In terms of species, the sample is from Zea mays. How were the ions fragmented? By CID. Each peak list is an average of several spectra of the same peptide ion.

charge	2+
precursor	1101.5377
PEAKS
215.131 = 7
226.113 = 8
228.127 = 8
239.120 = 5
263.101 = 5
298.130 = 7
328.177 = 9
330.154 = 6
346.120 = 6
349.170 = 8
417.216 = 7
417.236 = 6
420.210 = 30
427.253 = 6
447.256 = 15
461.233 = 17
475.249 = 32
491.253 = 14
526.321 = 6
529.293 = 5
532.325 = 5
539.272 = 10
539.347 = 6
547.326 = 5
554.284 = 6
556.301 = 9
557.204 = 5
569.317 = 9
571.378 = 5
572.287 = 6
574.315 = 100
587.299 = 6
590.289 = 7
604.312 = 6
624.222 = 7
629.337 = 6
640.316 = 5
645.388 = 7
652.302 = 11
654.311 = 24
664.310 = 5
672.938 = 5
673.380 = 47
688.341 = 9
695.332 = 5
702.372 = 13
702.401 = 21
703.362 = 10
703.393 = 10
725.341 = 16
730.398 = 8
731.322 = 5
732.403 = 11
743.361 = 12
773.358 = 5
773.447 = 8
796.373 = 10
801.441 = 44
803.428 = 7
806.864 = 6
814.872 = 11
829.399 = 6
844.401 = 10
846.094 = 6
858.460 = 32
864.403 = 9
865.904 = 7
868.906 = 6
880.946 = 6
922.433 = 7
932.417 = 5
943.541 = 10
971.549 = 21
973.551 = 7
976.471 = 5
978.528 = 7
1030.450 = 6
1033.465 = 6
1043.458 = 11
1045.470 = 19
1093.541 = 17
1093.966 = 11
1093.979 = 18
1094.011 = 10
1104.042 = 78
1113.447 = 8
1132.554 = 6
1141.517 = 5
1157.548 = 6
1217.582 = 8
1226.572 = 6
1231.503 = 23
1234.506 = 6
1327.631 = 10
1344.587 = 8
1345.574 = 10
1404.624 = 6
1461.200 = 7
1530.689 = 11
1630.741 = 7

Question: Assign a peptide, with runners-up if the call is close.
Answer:
1. FDVIVVGAGIMGSC[Carbamidomethyl]AAYAASSR: confident

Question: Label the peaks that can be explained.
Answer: internal VGA = 228.127, b2 = 263.101, internal DVI = 328.177, y3 = 349.170, y4 = 420.210, internal DVIV = 427.253, a4 = 447.256, b4 = 475.249, y5 = 491.253, b5-H2O = 556.301, b5 = 574.315, a6 = 645.388, y6 = 654.311, b6 = 673.380, a7 = 702.401, a7 iso1 = 703.393, y7 = 725.341, b7 = 730.398, a8 = 773.447, y8 = 796.373, b8 = 801.441, y17++ = 814.872, b9 = 858.460, y18++ = 864.403, a10 = 943.541, b10 = 971.549, y10 = 1043.458, y12 = 1231.503, y13 = 1344.587, y13 iso1 = 1345.574, b16-H2O = 1530.689

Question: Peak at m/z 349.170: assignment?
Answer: The peak at m/z 349.170 is the ion y3, which here means the last 3 residues (SSR), charge 1+.

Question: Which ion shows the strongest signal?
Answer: The peak at m/z 574.315 is b5: the first 5 residues (FDVIV), charge 1+.

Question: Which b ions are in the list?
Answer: b2, b4, b5, b6, b7, b8, b9 and b10.